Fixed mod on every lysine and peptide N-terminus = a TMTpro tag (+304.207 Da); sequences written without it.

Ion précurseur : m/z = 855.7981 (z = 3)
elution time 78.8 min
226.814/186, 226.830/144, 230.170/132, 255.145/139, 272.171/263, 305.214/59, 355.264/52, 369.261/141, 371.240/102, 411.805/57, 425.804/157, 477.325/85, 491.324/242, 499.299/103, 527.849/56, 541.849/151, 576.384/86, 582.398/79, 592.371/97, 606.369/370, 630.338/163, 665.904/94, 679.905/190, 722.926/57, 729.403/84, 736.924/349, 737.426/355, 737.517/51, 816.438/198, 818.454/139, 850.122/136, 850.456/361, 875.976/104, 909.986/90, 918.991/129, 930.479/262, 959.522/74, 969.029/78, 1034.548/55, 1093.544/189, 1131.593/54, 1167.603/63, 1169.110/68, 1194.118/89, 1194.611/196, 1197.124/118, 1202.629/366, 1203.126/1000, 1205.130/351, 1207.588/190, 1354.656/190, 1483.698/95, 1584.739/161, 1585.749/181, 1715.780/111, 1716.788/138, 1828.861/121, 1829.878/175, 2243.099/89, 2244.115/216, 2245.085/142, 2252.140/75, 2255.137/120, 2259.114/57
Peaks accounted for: 272.17 [y2 +PR], 371.24 [y3 +V], 499.30 [y4 +Q], 630.34 [y5 +M], 729.40 [y6 +V], 816.44 [y7 +S], 930.48 [y8 +N], 1093.54 [y9 +Y], 1207.59 [y10 +N], 1354.66 [y11 +F], 1483.70 [y12 +E], 1584.74 [y13 +T], 1715.78 [y14 +M], 1828.86 [y15 +L], 737.52 [b1 +K], 369.26 [b1++], 425.80 [b2++ +L], 491.32 [b3++ +M], 541.85 [b4++ +T], 606.37 [b5++ +E], 679.91 [b6++ +F], 736.92 [b7++ +N], 818.45 [b8++ +Y], 918.99 [b10++ +NS], 255.15 [y2-NH3], 909.99 [b10-H2O++], 959.52 [b11-H2O++], 850.12 [p-NH3+++], 305.21 [intact tag], 737.43 [b7++ 13C], 850.46 [p-NH3+++ 13C], 1585.75 [y13 13C], 1716.79 [y14 13C], 1829.88 [y15 13C]
Matches:
#1 KLMTEFNYNSVMQVPR	confident
Mass error: -0.6 ppm
Bond coverage: 14 of 15
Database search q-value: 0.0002
Neutral mass: 2564.372 Da
Residues whose order the peaks leave open: P15-R16

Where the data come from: The digestion used trypsin. Spectra from Orbitrap Fusion Lumos.